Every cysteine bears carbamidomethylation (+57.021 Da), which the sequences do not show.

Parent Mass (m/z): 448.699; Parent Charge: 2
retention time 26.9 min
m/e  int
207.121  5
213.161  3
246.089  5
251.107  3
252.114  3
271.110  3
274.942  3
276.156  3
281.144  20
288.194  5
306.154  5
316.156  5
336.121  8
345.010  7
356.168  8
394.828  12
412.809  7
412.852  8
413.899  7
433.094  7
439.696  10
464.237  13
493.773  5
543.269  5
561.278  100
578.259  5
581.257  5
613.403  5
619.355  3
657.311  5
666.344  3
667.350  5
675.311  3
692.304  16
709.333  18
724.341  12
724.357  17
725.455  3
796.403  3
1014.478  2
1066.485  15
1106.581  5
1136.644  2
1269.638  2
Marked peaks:
y5++ 281.144
y2 306.154
b3 336.121
parent-H2O++ 439.696
y4 464.237
y5-H2O 543.269
y5 561.278
y6 724.341
Proposed peptide: GDYPSAMR (good, 95%)
Mods: none; Chemical formula: C37H57N11O13S; Intensity explained: 44%; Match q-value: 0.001; Observed mass: 895.383 Da; Residues the ladder does not order: G1-D2, S5-A6, M7-R8

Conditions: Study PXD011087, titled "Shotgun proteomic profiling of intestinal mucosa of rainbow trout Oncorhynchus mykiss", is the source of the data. Organism: Oncorhynchus mykiss. Rainbow trout were bath-exposed to Yersinia ruckeri biotype 1 (CSF007-82) or biotype 2 (A7959-11), or mock-exposed to sterile broth, and the posterior intestinal mucosa was sampled to profile proteome changes. Pools of three fish form three biological replicates per group; these runs are the information-dependent acquisition runs at 3 days post exposure. Conditions of this sample: material: posterior intestinal mucosa; treatment: mock exposure (sterile tryptic soya broth); time: 3 days post exposure; extract: FASP tryptic digest. Proteolytic enzyme: trypsin. MS used: TripleTOF 5600.